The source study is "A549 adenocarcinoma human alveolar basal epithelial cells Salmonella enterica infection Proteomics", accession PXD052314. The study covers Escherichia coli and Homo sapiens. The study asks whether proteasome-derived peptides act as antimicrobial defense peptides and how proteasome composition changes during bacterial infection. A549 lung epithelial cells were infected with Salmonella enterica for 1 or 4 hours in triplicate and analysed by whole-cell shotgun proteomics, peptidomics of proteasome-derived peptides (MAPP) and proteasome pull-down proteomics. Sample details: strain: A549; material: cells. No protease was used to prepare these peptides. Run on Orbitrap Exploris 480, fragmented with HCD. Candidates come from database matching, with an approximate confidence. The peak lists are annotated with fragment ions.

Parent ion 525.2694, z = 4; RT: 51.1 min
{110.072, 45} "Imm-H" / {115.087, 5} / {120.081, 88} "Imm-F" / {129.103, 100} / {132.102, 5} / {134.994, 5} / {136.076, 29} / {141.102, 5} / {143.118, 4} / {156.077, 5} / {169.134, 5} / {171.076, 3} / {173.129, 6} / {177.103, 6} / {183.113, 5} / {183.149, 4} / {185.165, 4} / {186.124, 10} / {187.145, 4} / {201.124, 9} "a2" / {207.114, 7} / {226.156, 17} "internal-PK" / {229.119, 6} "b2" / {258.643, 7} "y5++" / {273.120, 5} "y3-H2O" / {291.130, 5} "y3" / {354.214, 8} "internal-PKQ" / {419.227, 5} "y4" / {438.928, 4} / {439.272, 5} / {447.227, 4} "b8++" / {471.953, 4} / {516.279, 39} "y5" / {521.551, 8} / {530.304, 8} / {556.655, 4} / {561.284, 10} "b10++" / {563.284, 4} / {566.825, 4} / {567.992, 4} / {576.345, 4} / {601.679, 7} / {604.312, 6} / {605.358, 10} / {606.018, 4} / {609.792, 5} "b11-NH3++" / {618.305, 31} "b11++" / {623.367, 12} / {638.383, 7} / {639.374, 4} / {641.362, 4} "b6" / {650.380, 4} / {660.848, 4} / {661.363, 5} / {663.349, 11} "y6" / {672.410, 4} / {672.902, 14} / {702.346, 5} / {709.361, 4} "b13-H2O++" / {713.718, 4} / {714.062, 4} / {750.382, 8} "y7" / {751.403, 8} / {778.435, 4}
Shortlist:
  IDKNGIHDLDNISFPKQGS (prob. 0.99)
PTMs: none
Error: -0.3 ppm
Intensity explained: 46%
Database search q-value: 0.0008
Protein match: Proteasome subunit beta type-2 (PSMB2, P49721)
Order not shown by the fragments: I1-D2, K3-I6, H7-D8, L9-D10, Q17-S19